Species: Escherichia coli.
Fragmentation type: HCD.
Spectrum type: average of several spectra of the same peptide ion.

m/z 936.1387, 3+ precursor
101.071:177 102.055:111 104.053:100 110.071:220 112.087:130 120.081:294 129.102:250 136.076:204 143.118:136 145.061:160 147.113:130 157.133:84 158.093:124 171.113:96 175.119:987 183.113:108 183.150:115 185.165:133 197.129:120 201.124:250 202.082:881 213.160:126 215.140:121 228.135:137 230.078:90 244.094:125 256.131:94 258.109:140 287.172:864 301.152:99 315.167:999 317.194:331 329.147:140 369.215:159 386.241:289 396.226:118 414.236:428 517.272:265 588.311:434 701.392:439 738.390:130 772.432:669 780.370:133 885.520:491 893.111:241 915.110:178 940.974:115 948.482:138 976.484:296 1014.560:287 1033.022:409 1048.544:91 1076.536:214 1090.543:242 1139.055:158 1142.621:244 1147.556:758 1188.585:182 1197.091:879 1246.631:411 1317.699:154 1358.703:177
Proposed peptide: SGGLVVNDIAQLAGMSEQEIALAAEAAR plus a sodium ion in place of a proton (+21.982 Da), site not determined [confident, 99%]
Species: Escherichia coli
What each peak is: imm(Q) at 101.071, imm(E) at 102.055, imm(M) at 104.053, imm(R-NH3) at 112.087, internal-GL-CO at 143.118, b2+ at 145.061, y1-NH3+ at 158.093, internal-GL at 171.113, y1+ at 175.119, internal-LV-CO at 185.165, b3+ at 202.082, internal-LV at 213.160, internal-GGL at 228.135, internal-ND at 230.078, internal-QE at 258.109, a4+ at 287.172, b4+ at 315.167, y3+ at 317.194, internal-VND at 329.147, a5+ at 386.241, b5-H2O+ at 396.226, b5+ at 414.236, y5+ at 517.272, y6+ at 588.311, y7+ at 701.392, y8+ at 772.432, y9+ at 885.520, y18++ at 940.974, y19++ at 976.484, y10+ at 1014.560, y20++ at 1033.022, y21++ at 1090.543, y22-NH3++ at 1139.055, y11+ at 1142.621, y22++ at 1147.556, y23-NH3++ at 1188.585, y23++ at 1197.091, y24++ at 1246.631